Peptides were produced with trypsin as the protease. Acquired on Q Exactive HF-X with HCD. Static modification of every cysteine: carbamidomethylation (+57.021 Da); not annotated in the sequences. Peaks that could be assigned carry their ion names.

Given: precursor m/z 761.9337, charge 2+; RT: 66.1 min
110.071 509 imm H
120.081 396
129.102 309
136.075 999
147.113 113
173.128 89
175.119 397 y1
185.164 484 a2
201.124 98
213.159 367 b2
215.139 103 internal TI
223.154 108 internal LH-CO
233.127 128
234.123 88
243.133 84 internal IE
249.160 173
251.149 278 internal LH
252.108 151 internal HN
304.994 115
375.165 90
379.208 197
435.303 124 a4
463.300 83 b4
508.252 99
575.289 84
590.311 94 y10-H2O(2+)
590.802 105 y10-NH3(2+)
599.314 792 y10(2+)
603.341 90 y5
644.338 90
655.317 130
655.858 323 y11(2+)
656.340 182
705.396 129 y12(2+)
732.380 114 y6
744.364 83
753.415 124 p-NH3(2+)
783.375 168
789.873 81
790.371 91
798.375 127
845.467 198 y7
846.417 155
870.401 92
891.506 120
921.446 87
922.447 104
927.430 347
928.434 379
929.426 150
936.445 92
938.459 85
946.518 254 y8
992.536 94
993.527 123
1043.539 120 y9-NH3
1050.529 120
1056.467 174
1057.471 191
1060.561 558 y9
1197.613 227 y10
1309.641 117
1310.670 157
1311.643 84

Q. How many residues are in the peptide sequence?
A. 13 amino acid residues.

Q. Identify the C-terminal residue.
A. Arginine (R).

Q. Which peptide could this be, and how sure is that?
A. IVLHNTIESVLER [near certain]